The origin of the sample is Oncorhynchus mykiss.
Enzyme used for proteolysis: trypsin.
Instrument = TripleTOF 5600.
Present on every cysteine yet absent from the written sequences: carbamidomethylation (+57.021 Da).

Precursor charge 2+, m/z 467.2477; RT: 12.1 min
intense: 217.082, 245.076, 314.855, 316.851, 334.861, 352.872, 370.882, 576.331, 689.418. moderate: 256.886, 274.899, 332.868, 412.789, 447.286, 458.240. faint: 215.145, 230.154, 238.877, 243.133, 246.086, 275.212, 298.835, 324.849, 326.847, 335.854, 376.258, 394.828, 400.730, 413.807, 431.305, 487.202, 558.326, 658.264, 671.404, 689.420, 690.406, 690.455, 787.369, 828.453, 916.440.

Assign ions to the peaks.
275.21 y2, 376.26 y3, 447.29 y4, 576.33 y5, 689.42 y6, 245.08 b2, 487.20 b4, 787.37 b7, 215.15 y4-H2O++, 558.33 y5-H2O, 671.40 y6-H2O, 400.73 y7-H2O++, 217.08 a2, 458.24 parent-H2O++

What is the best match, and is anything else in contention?
DELEATKK
Est. probability: 0.99
Competing matches: none found

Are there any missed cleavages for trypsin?
1, located after K7.

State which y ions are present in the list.
y2, y3, y4, y5 and y6.